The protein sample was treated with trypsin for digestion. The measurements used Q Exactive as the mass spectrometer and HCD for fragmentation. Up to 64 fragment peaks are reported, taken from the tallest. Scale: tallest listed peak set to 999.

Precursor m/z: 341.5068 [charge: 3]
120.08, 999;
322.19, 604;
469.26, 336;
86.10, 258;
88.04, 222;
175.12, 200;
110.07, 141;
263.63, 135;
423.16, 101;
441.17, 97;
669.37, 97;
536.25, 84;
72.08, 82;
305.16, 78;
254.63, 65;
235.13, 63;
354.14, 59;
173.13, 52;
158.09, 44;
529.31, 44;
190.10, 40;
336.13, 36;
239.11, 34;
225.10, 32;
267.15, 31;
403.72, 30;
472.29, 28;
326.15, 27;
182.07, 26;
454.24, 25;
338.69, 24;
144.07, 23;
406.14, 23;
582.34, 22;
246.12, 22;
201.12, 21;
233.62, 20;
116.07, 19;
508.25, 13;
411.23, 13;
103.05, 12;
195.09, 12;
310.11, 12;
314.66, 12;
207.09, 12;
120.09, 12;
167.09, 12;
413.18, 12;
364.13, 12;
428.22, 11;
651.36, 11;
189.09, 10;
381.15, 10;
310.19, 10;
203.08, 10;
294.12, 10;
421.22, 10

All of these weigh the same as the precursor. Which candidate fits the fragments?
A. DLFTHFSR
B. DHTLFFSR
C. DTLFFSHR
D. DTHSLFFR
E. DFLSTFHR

Candidate D.

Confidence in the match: 99%
Matched peaks: imm(L/I) 86.10; a1 88.04; imm(H) 110.07; imm(F) 120.08; y1-NH3 158.09; int SL-CO 173.13; y1 175.12; a2 189.09; int SL 201.12; int HS-H2O 207.09; int HS 225.10; y3^2 235.13; int TH 239.11; y2-NH3 305.16; y2 322.19; a3 326.15; b3-H2O 336.13; b3 354.14; y6^2 403.72; a4 413.18; b4-H2O 423.16; b4 441.17; y7^2 454.24; y3 469.26; b5-H2O 536.25; y4 582.34; y5-H2O 651.36; y5 669.37